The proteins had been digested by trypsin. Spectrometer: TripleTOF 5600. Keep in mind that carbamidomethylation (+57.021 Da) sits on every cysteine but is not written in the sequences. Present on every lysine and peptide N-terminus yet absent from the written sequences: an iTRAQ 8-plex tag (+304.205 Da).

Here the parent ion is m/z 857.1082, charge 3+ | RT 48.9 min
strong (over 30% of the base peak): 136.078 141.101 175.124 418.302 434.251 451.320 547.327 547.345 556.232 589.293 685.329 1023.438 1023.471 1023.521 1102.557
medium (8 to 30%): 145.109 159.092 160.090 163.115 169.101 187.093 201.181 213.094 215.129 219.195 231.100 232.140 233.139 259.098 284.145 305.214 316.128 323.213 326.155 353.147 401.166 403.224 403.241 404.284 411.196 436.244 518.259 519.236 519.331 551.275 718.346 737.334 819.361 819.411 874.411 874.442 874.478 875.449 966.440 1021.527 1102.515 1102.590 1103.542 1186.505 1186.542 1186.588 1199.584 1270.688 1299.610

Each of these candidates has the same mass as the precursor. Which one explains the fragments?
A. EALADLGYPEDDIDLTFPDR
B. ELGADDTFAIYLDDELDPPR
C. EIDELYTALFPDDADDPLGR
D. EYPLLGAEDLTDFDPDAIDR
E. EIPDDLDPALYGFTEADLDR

Option E. Ion types: b and y; matched: 1 for A, 2 for B, 3 for C, 3 for D and 12 for E.

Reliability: 99%
Peak annotations:
mz,ion
136.078,imm Y
305.214,tag ion
403.224,y3+
434.251,b1+
518.259,y4+
547.345,b2+
589.293,y5+
718.346,y6+
874.442,b5+
966.440,y8+
1023.471,y9+
1102.557,b7+
1186.542,y10+
1299.610,y11+